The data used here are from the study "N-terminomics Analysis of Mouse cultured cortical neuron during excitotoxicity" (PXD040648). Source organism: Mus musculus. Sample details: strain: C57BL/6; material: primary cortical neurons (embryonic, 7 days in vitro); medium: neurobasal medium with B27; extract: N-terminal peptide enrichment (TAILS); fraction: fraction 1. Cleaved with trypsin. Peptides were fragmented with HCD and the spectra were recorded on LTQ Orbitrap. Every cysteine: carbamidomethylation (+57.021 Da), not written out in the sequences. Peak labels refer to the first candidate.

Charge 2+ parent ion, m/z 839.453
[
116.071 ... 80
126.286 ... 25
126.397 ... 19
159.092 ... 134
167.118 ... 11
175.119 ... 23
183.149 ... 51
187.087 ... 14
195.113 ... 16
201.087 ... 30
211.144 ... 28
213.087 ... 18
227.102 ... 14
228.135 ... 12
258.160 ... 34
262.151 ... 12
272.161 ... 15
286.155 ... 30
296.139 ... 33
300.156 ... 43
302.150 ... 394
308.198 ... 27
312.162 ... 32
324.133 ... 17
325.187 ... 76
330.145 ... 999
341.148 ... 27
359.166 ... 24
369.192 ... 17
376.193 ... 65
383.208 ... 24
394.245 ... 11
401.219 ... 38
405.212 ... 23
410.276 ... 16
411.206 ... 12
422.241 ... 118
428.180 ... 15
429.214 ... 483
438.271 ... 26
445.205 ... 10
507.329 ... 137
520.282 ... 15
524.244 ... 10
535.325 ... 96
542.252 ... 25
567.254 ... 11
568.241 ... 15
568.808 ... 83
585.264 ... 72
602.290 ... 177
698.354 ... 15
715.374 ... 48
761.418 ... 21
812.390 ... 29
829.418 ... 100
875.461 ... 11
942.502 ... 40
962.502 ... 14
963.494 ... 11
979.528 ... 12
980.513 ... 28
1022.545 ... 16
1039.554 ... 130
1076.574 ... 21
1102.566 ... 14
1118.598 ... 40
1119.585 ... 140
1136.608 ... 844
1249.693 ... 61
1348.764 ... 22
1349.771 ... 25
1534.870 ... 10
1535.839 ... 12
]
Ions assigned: 175.119 is y1 +R | 262.151 is y2 +S | 376.193 is y3 +N | 602.290 is y5 +PE | 715.374 is y6 +L | 829.418 is y7 +N | 942.502 is y8 +I | 1039.554 is y9 +P | 520.282 is y9^2 | 1136.608 is y10 +P | 568.808 is y10^2 | 1249.693 is y11 +I | 1348.764 is y12 +V | 330.145 is b2 +(me2)-DW | 429.214 is b3 +V | 359.166 is y3-NH3 | 585.264 is y5-NH3 | 698.354 is y6-NH3 | 812.390 is y7-NH3 | 1118.598 is y10-H2O | 1119.585 is y10-NH3 | 411.206 is b3-H2O | 116.071 is a1 | 302.150 is a2 | 401.219 is a3 | 167.118 is int PP-CO | 183.149 is int IP-CO | 195.113 is int PP | 211.144 is int IP | 227.102 is int PE | 228.135 is int IN | 258.160 is int WV-CO | 286.155 is int WV | 308.198 is int IPP | 325.187 is int PIN | 341.148 is int PEN | 422.241 is int PPIN | 428.180 is int PENS | 438.271 is int PINL | 535.325 is int PPINL | 159.092 is imm W | 1349.771 is y12 M+1
Top hit: (me2)-DWVIPPINLPENSR - 0.90
Elemental formula: C77H120N20O22
Matched intensity: 87%
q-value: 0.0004
Protein: Cadherin-2 (Cdh2, P15116)
Neutral mass: 1676.891 Da
Residues the ladder does not order: D1-W2, P10-E11